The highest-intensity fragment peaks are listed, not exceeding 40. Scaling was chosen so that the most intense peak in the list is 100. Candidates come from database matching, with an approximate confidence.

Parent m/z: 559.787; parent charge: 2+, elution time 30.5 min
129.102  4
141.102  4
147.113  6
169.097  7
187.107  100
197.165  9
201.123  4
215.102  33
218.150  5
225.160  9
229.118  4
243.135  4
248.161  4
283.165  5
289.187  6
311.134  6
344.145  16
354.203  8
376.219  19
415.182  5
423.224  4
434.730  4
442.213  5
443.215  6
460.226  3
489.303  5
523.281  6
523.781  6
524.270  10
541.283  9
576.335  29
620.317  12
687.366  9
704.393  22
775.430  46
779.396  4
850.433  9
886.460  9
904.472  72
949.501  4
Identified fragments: 187.107 is a2; 904.472 is y9; 775.430 is y8; 215.102 is b2; 576.335 is y6; 704.393 is y7; 376.219 is y4; 344.145 is b3; 886.460 is y9-H2O; 687.366 is y7-NH3; 289.187 is y3; 147.113 is y1; 489.303 is y5; 415.182 is b4; 218.150 is y2; 201.123 is y2-NH3; 229.118 is internal VE; 129.102 is y1-H2O
Candidates:
- DVEAQSLSAAK (0.99)
Modified residues: none
Explained intensity: 74%
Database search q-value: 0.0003
Observed mass: 1117.559 Da
Order not fixed by the main ion series: D1-V2

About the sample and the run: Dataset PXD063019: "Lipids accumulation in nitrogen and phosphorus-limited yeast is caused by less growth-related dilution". Species in the dataset: Yarrowia lipolytica and Rhodotorula toruloides. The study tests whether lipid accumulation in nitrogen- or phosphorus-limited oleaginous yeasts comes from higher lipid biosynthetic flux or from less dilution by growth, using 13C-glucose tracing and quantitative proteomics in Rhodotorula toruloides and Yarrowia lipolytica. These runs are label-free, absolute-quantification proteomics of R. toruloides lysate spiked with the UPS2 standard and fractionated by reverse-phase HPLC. Proteins were digested with trypsin. Fragmentation technique: HCD.